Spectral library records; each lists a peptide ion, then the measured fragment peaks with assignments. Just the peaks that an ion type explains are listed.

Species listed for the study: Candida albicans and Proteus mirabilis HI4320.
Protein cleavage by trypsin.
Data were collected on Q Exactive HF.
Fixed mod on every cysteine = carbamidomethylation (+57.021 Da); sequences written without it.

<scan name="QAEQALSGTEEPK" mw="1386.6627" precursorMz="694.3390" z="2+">
<mass>129.103 130.087 147.113 172.108 182.093 183.077 200.103 226.155 244.166 311.136 312.116 329.146 355.199 439.195 440.178 510.230 511.215 660.323 747.353 860.437 931.477</mass>
<RelativeIntensity>78 34 62 25 24 23 22 19 100 26 27 33 29 12 31 11 22 21 43 27 22</RelativeIntensity>
<annotation>"y1-H2O" "y1-NH3" "y1" "a2" "b2-H2O" "b2-NH3" "b2" "y2-H2O" "y2" "b3-H2O" "b3-NH3" "b3" "y3-H2O" "b4-H2O" "b4-NH3" "b5-H2O" "b5-NH3" "y6" "y7" "y8" "y9"</annotation>
</scan>
How sure: near certain, 99%

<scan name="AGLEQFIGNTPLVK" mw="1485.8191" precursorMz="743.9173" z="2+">
<mass>120.081 129.066 129.102 130.086 147.113 242.150 246.181 273.120 310.211 371.193 386.205 456.317 557.362 728.436 841.505 988.598</mass>
<RelativeIntensity>38 19 42 25 33 34 26 15 15 19 14 100 13 52 25 16</RelativeIntensity>
<annotation>"immonium F" "b2" "y1-H2O" "y1-NH3" "y1" "b3" "y2" "internal GNT" "internal PLV" "b4" "internal IGNT" "y4" "y5" "y7" "y8" "y9"</annotation>
</scan>
How sure: near certain, 99%